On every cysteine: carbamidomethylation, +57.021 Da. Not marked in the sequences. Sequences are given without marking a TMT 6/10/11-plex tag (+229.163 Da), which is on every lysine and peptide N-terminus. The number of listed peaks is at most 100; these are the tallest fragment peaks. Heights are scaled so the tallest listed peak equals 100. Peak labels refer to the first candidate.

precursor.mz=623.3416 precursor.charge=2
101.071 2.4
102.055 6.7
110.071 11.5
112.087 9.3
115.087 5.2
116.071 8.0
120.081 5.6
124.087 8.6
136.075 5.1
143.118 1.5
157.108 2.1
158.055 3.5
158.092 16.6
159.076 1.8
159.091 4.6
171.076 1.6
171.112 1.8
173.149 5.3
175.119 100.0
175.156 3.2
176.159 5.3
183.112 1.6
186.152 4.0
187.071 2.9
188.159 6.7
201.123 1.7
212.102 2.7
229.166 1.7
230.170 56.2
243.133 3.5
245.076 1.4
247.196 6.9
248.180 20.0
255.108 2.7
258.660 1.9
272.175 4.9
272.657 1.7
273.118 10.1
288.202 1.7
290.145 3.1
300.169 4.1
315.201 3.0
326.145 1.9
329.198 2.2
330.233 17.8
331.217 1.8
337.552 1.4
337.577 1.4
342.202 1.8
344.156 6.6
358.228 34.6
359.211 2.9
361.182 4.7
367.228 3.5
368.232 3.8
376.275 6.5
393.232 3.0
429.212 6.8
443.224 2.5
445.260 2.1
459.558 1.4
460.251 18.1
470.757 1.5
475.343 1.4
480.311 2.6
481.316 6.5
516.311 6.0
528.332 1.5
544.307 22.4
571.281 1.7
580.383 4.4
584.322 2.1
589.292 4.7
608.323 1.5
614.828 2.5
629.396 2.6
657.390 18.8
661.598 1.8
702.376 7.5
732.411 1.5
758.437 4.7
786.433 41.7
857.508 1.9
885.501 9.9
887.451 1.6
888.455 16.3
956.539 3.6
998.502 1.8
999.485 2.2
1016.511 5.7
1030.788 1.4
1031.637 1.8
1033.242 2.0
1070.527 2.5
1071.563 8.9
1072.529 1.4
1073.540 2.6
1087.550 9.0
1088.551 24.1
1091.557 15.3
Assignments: {"y1": 175.119, "y2": 290.145, "y3": 361.182, "y4": 460.251, "y5": 589.292, "y6": 702.376, "y7": 888.455, "b1": 358.228, "b2": 544.307, "b3": 657.390, "b4": 786.433, "b5": 885.501, "b6": 956.539, "b7": 1071.563, "y1-H2O": 157.108, "y1-NH3": 158.092, "y2-NH3": 273.118, "y3-NH3": 344.156, "y4-NH3": 443.224, "y5-H2O": 571.281, "a1": 330.233, "a2": 516.311, "a3": 629.396, "a4": 758.437, "a5": 857.508, "prec-NH3^2": 614.828, "int VA-CO": 143.118, "int AD-CO": 159.076, "int VA": 171.112, "int AD": 187.071, "int LE": 243.133, "int WL-CO": 272.175, "int WL": 300.169, "int LEV": 342.202, "int WLE": 429.212, "Imm-Q": 101.071, "Imm-E": 102.055, "Imm-R-NH3": 112.087, "Imm-W": 159.091, "intact tag": 230.170}
Assignment: QWLEVADR (99%)
PTMs: only the fixed ones; Molecular formula: C53[13C]4H89N14[15N]O16; Monoisotopic mass: 1244.6716 Da; Intensity explained: 66%; From protein: Protein-glucosylgalactosylhydroxylysine glucosidase (Pgghg, Q8BP56); Position in protein: 465-472; Neutral mass: 1244.669 Da; Order not shown by the fragments: none

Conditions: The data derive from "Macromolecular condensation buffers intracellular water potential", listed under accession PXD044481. Sample species: Mus musculus. The sample: material: primary lung fibroblasts; tmt channels: control, hypoosmotic, hyperosmotic, low temperature, high temperature (duplicates) mixed in one run. Cleavage enzyme: trypsin. These are HCD spectra acquired on Q Exactive.